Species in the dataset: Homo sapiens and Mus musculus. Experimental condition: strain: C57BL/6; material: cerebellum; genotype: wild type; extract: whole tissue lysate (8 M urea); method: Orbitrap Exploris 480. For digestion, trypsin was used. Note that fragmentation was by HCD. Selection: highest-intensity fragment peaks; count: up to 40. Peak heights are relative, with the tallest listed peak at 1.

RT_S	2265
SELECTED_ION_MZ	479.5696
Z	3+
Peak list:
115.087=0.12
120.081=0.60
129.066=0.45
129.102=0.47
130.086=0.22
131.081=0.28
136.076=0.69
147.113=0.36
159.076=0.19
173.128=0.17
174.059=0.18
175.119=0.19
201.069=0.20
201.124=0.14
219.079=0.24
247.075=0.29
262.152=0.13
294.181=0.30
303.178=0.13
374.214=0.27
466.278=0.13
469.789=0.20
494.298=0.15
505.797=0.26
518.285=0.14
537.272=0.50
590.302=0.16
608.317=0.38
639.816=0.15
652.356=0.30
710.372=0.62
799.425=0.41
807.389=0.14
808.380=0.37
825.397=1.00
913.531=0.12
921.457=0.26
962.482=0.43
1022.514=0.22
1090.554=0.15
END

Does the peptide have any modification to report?
No, none.

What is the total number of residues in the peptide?
Residues: 11.

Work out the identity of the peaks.
y1	147.113
y3	466.278
y4	652.356
y5	799.425
y6	962.482
y7	1090.554
y9^2	639.816
b2	159.076
y1-18	129.102
y1-17	130.086
a2	131.081
imm(F)	120.081
imm(Y)	136.076

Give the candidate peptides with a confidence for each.
ASSTQYFWYRK
Confidence in the match: confident

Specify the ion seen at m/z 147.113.
It is y1 at m/z 147.113: the last residue (K), charge 1+.

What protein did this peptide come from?
Sodium- and chloride-dependent transporter XTRP3 (SLC6A20, Q9NP91, Homo sapiens), residues 142 to 152 (not unique: other genes encoding it, 3).

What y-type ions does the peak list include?
y1, y3, y4, y5, y6, y7 and y9.

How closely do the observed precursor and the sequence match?
-1.0 ppm, based on a calculated m/z of 479.5701.